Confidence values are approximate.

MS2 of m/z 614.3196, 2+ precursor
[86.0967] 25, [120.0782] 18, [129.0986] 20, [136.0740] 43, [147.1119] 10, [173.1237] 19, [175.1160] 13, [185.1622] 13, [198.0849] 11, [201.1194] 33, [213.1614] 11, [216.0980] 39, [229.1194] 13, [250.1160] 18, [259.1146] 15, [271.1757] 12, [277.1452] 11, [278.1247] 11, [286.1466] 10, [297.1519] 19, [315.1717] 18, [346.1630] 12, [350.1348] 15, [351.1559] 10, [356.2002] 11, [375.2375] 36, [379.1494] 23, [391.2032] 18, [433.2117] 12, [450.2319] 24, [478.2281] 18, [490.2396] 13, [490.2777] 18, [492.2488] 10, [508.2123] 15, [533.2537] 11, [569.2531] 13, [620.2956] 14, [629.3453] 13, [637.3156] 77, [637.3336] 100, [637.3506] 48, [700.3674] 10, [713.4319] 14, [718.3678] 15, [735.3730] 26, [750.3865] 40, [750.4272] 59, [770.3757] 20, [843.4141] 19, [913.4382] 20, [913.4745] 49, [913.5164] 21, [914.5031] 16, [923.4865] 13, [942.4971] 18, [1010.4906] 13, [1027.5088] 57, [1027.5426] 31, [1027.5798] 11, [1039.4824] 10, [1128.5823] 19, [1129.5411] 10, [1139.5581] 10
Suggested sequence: VTNYIFDSLR
Conf.: 0.99
Modifications: none
Formula: C56H86N14O17
Monoisotopic mass: 1226.6295 Da
Precursor mass error: -4.0 ppm
Intensity explained: 43%
Bond coverage: 7 of 9
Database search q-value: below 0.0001
From protein: TBC1 domain family member 15 (TBC1D15, Q8TC07)
Organism: Homo sapiens
Precursor neutral mass: 1226.625 Da
Fragment matches:
L/I immonium 86.0967
F immonium 120.0782
Y immonium 136.0740
y1 175.1160
b2 201.1194
y2-NH3 271.1757
b3-H2O 297.1519
b3 315.1717
internal FDS 350.1348
y3 375.2375
a4 450.2319
b4 478.2281
internal TNYI 492.2488
y5-NH3 620.2956
y5 637.3336
y6 750.4272
y7 913.4745
y8-NH3 1010.4906
y8 1027.5088
y9 1128.5823

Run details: Sample organism: Homo sapiens. Digestion was done with trypsin. Acquisition was done on TripleTOF 5600.